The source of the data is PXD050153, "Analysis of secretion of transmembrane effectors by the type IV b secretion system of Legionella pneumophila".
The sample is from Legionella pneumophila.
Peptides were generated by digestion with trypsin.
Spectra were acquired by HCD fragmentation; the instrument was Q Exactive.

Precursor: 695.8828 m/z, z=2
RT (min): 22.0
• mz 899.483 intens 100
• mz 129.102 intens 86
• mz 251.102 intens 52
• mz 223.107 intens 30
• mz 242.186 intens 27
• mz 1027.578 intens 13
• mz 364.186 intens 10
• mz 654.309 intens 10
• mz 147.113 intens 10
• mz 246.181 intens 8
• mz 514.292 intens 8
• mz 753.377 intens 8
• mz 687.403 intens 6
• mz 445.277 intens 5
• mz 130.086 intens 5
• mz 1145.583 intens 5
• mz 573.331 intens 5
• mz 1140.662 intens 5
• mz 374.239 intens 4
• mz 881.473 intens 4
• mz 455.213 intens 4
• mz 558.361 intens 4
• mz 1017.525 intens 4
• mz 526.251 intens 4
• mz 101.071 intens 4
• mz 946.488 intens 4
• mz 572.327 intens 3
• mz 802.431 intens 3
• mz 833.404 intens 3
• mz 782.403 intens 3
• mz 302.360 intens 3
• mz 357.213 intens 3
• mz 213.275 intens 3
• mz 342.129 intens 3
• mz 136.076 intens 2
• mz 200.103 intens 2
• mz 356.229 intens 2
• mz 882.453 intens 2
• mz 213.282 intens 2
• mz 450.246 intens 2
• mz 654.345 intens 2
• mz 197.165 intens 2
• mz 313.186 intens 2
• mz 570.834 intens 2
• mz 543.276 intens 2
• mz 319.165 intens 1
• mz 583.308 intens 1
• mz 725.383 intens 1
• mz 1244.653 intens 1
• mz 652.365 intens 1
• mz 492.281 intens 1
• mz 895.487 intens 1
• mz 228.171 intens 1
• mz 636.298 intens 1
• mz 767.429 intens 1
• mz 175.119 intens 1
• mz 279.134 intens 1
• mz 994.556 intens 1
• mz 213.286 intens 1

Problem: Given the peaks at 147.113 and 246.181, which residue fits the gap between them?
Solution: Gap 99.068: valine (V), residue mass 99.068.

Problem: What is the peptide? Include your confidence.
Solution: SYLKPDELAQVK, 99%

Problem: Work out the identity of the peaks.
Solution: 101.071 is immonium Q, 129.102 is y1-H2O, 130.086 is y1-NH3, 136.076 is immonium Y, 147.113 is y1, 200.103 is int(AQ), 223.107 is a2, 228.171 is y2-H2O, 242.186 is int(LK), 246.181 is y2, 251.102 is b2, 313.186 is int(LAQ), 342.129 is int(PDE), 356.229 is y3-H2O, 357.213 is y3-NH3, 364.186 is b3, 374.239 is y3, 445.277 is y4, 450.246 is y8++, 455.213 is int(PDEL), 492.281 is b4, 514.292 is y9++, 526.251 is int(PDELA), 558.361 is y5, 570.834 is y10++, 652.365 is y11++, 654.309 is int(PDELAQ), 687.403 is y6, 802.431 is y7, 833.404 is b7, 881.473 is y8-H2O, 882.453 is y8-NH3, 899.483 is y8, 946.488 is b8, 1017.525 is b9, 1027.578 is y9, 1140.662 is y10, 1145.583 is b10, 1244.653 is b11

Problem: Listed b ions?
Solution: b2, b3, b4, b7, b8, b9, b10 and b11.

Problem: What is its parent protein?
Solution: Phasin family protein (JBK99_07260, A0AAN5Q3Q8), residues 56 to 67 (shared; other genes: 4).